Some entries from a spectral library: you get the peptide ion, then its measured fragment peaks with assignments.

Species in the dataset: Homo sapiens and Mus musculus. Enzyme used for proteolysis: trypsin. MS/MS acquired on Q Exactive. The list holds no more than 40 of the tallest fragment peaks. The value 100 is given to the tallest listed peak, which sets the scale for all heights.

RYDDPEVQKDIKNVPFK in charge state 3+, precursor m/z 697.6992
147.113	17% y1
169.133	10%
175.119	8%
178.052	7%
210.024	7%
217.135	12% internal-PF-CO
239.094	10%
245.128	12% internal-PF
294.180	12% y2
295.101	7%
391.233	51% y3
435.197	12% b3
490.299	7% y4
544.827	9% y9++
550.225	100% b4
590.980	8%
604.341	7% y5
623.786	20% b10++
658.393	11% y11++
692.028	24% precursor-NH3+++
717.358	7%
718.363	7%
762.922	7% y13-NH3++
771.438	25% y13++
776.319	53% b6
842.430	8%
845.524	11% y7
847.401	8%
848.420	7%
850.932	16% b14++
875.384	24% b7
880.888	7%
918.468	10%
919.475	10%
925.480	9%
960.550	22% y8
978.960	10%
1003.446	17% b8
1088.644	14% y9
1148.574	7%
Posterior probability: 99%

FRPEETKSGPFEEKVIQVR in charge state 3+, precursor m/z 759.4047
175.119	31% y1
178.053	41%
185.164	12%
210.025	16%
287.150	26% b2-NH3
299.060	29%
304.178	28% b2
391.187	24%
402.245	12% y3
498.267	15%
515.326	30% y4
614.398	30% y5
622.853	12% y10++
623.352	21%
651.362	17% y11++
659.315	11% b5
695.386	13%
703.336	11% b12++
739.693	14%
742.490	25% y6
745.362	44%
753.401	20% precursor-H2O+++
753.739	42% precursor-NH3+++
754.058	35%
767.858	11% b13++
777.386	16%
781.365	100%
831.912	22% b14++
838.911	20%
871.532	34% y7
888.450	25% b7
944.986	47%
945.489	59%
987.022	37% y17++
995.523	36%
1000.565	28% y8
1032.510	15% b9
1108.606	14%
1120.565	12%
1147.647	14% y9
Posterior probability: 99%